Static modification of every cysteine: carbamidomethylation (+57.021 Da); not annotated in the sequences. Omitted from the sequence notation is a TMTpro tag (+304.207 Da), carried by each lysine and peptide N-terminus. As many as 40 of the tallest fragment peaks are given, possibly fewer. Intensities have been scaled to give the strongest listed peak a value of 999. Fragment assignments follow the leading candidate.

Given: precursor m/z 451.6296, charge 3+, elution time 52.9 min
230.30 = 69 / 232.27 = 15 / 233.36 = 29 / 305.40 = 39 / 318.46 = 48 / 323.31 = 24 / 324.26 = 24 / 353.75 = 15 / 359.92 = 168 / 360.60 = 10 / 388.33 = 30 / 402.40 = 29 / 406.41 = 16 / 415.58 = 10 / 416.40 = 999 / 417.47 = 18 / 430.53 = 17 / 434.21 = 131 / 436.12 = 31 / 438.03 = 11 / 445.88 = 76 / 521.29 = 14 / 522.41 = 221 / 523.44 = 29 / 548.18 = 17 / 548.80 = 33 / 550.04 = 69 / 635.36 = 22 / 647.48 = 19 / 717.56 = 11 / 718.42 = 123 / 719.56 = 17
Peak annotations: 318.46 y3++, 324.26 b4++, 359.92 b5++, 416.40 b6++, 434.21 y1-NH3, 445.88 prec-H2O+++, 522.41 y2, 523.44 y2 isotope, 635.36 y3, 718.42 b5, 719.56 b5 isotope
Rank 1: TAAVALAK (99%)
Theoretical neutral mass: 1351.8684 Da; Error: -1.1 ppm

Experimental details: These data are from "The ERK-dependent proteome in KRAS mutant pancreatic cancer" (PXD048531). The sample was taken from Homo sapiens. Sample conditions: material: cultured cells; health: pancreatic ductal adenocarcinoma (KRAS mutant); extract: total peptides (global proteome); multiplexed conditions: SCH772984 1 uM vs vehicle (DMSO), 1 h and 24 h; fraction: 16. enzyme=trypsin. Instrument used: Orbitrap Fusion Lumos. Fragmentation used: CID. Low-resolution MS/MS; allow 0.5 m/z on fragment masses.